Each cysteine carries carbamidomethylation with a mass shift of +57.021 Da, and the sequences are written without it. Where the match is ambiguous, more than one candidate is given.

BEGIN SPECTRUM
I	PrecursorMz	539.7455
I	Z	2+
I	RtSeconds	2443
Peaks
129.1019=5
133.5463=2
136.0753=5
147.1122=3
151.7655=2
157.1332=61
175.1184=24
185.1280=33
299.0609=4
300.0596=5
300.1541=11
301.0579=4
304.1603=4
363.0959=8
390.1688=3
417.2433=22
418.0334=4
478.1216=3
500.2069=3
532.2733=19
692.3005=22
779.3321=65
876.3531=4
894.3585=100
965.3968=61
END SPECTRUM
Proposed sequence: LADSCDIER (99%)
Elemental formula: C42H71N13O18S | Error: +0.3 ppm | Matched intensity: 92% | Bonds covered: 8 of 8 | Source protein: CTP synthase (pyrG, B9L7R9) | Location: 223-231 | Order not fixed by the main ion series: none
Peak annotations:
157.1332	a2
175.1184	y1
185.1280	b2
300.1541	b3
304.1603	y2
363.0959	int. DSC
390.1688	y6++
417.2433	y3
478.1216	int. DSCD
532.2733	y4
692.3005	y5
779.3321	y6
876.3531	y7-H2O
894.3585	y7
965.3968	y8

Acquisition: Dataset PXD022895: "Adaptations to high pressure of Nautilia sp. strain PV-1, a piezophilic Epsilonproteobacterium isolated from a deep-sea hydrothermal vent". The sample under study is from Nautilia sp. PV-1. Experimental condition: strain: PV-1; material: cells; genome: NZ_CP026530. Protease: trypsin. MS/MS acquired on Q Exactive HF.